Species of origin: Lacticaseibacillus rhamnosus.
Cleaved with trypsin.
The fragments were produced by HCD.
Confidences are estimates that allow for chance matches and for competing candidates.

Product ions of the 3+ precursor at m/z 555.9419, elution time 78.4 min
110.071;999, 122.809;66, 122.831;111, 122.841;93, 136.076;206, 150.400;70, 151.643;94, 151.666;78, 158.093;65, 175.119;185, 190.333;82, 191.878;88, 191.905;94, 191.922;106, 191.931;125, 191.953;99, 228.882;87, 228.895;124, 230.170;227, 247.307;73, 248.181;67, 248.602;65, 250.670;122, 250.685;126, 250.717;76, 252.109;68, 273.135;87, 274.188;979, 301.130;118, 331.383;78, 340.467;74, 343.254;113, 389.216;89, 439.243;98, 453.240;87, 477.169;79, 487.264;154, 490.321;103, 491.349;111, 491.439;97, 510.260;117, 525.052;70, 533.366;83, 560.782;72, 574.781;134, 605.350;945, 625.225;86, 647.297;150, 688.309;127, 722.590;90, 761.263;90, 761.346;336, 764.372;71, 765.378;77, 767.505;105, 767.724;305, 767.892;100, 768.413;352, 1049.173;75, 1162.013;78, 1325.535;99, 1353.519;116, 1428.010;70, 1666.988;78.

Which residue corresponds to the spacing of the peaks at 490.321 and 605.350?
The gap equals 115.029 and corresponds to aspartate (D), which has a residue mass of 115.027.

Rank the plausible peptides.
(tmt)-LFDYHNEEDVR - 99%

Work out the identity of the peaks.
110.071,imm(H)
136.076,imm(Y)
158.093,y1-NH3+
175.119,y1+
230.170,cleaved tag
252.109,internal HN
273.135,internal YH-CO
274.188,y2+
301.130,internal YH
343.254,b1+
389.216,y3+
453.240,b5++
490.321,b2+
510.260,b6++
574.781,b7++
605.350,b3+
647.297,y5+
688.309,b9-NH3++
761.346,y6+
768.413,b4+

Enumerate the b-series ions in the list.
b1, b2, b3, b4, b5, b6 and b7.

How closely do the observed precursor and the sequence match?
The calculated m/z equals 555.9405; accordingly, the error equals +2.5 ppm.